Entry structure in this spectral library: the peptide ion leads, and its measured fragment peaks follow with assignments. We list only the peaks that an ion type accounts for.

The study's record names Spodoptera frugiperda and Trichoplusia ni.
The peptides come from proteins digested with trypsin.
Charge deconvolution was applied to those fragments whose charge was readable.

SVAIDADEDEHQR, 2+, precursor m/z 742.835
157.134: 11 internal AI-CO
159.113: 27 a2
175.119: 4 y1
185.129: 5 internal AI
187.108: 30 b2
229.118: 2 internal ID
258.145: 37 b3
300.155: 7 internal AID
303.178: 5 y2
440.237: 7 y3
569.280: 15 y4
684.306: 9 y5
795.335: 4 y6-H2O
813.349: 18 y6
911.356: 1 y7-NH3
928.378: 21 y7
982.390: 2 y8-NH3
999.414: 42 y8
1114.441: 100 y9
1227.524: 31 y10
1281.525: 2 y11-NH3
1298.562: 40 y11
Confidence: very strong, 99%

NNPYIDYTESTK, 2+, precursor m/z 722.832
129.102: 9 y1-H2O
212.066: 11 b2-NH3
229.094: 29 b2
309.120: 10 b3-NH3
335.192: 11 y3
565.281: 11 y5
608.790: 10 y10²⁺
713.839: 20 prec-H2O²⁺
728.348: 9 y6
843.375: 55 y7
1119.525: 30 y9
1216.576: 100 y10
Confidence: very strong, 99%

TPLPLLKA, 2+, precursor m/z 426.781
171.113: 7 a2
199.108: 23 b2
200.140: 6 y2-H2O
201.123: 6 y2-NH3
218.150: 49 y2
284.198: 13 a3
294.182: 4 b3-H2O
312.192: 100 b3
324.230: 11 internal LPL
331.235: 3 y3
522.331: 32 b5
541.374: 19 y5
635.417: 5 b6
654.454: 5 y6
751.508: 25 y7
Confidence: strong, 95%

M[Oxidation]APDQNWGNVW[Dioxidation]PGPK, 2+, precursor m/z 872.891
191.085: 45 a2
213.087: 20 internal PD
219.079: 10 b2
244.166: 13 y2
341.146: 15 internal PDQ
398.241: 100 y4
455.187: 10 internal PDQN
599.288: 12 y5-NH3
616.308: 14 y5
886.447: 31 y8
887.454: 31 y8 isotope
1072.523: 14 y9
1186.568: 18 y10
1297.601: 13 y11-NH3
Confidence: strong, 90%

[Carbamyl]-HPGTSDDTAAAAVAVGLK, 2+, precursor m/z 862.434
129.102: 3 y1-H2O
130.086: 2 y1-NH3
147.113: 13 y1
153.077: 32 a1
181.072: 24 b1
260.198: 3 y2
317.217: 18 y3
416.286: 14 y4
458.191: 14 internal PGTSD
487.327: 14 y5
498.706: 4 b10²⁺
573.219: 5 internal PGTSDD
586.393: 3 y6
657.440: 4 y7
728.467: 9 y8
799.503: 12 y9
853.916: 6 prec-NH3²⁺
870.531: 4 y10
971.596: 15 y11
1086.617: 5 y12
1138.479: 3 b12
1288.663: 9 y14
1446.746: 18 y16
1525.787: 13 y17-H2O
1543.802: 100 y17
Confidence: strong, 90%